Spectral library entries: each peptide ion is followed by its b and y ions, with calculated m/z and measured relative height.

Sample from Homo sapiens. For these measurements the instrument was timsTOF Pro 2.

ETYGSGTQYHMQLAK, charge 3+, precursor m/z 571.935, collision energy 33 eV
• 218.150; 66 (y2)
• 331.234; 27 (y3)
• 394.161; 35 (b3)
• 445.731; 53 (y7^2+)
• 459.293; 49 (y4)
• 560.284; 36 (y9^2+)
• 588.795; 24 (y10^2+)
• 590.333; 40 (y5)
• 632.311; 25 (y11^2+)
• 660.822; 100 (y12^2+)
• 696.284; 12 (b7)
• 727.392; 37 (y6)
• 742.354; 52 (y13^2+)
• 784.346; 10 (b14^2+)
• 890.455; 31 (y7)
• 1018.514; 10 (y8)
• 1119.562; 16 (y9)
• 1176.583; 5 (y10)

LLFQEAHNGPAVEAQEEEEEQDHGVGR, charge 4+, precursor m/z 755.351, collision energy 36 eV
• 374.244; 17 (b3)
• 388.230; 48 (y4)
• 525.289; 35 (y5)
• 554.283; 55 (b10^2+)
• 578.255; 54 (y10^2+)
• 589.801; 65 (b11^2+)
• 640.316; 39 (y6)
• 642.776; 64 (y11^2+)
• 707.297; 11 (y12^2+)
• 768.375; 46 (y7)
• 771.327; 28 (y13^2+)
• 806.845; 66 (y14^2+)
• 871.367; 98 (y15^2+)
• 897.417; 47 (y8)
• 956.419; 25 (y17^2+)
• 1004.946; 100 (y18^2+)
• 1010.505; 35 (b9)
• 1033.457; 47 (y19^2+)
• 1090.478; 40 (y20^2+)
• 1107.558; 49 (b10)
• 1155.503; 8 (y10)
• 1178.595; 18 (b11)
• 1259.047; 55 (y23^2+)
• 1277.664; 9 (b12)
• 1284.545; 10 (y11)
• 1406.706; 16 (b13)
• 1413.588; 8 (y12)
• 1612.683; 38 (y14)

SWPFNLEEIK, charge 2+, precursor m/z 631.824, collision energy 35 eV
• 260.197; 48 (y2)
• 274.119; 8 (b2)
• 389.239; 64 (y3)
• 518.282; 44 (y4)
• 631.366; 44 (y5)
• 632.283; 67 (b5)
• 745.367; 17 (b6)
• 745.409; 45 (y6)
• 892.477; 67 (y7)
• 989.530; 100 (y8)

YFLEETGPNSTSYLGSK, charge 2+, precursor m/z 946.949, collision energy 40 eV
• 291.166; 92 (y3)
• 311.139; 55 (b2)
• 404.250; 99 (y4)
• 424.223; 73 (b3)
• 553.266; 69 (b4)
• 567.314; 78 (y5)
• 654.346; 100 (y6)
• 682.308; 59 (b5)
• 755.393; 64 (y7)
• 783.356; 96 (b6)
• 842.425; 90 (y8)
• 956.468; 18 (y9)
• 1053.521; 78 (y10)
• 1110.543; 76 (y11)
• 1211.590; 65 (y12)
• 1340.633; 47 (y13)
• 1469.675; 57 (y14)

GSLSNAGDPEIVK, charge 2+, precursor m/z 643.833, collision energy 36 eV
• 246.181; 57 (y2)
• 258.145; 100 (b3)
• 345.177; 50 (b4)
• 488.308; 8 (y4)
• 530.257; 47 (b6)
• 585.361; 99 (y5)
• 700.388; 50 (y6)
• 757.409; 39 (y7)
• 828.446; 59 (y8)
• 942.489; 51 (y9)
• 1029.521; 50 (y10)
• 1041.485; 47 (b11)
• 1142.605; 79 (y11)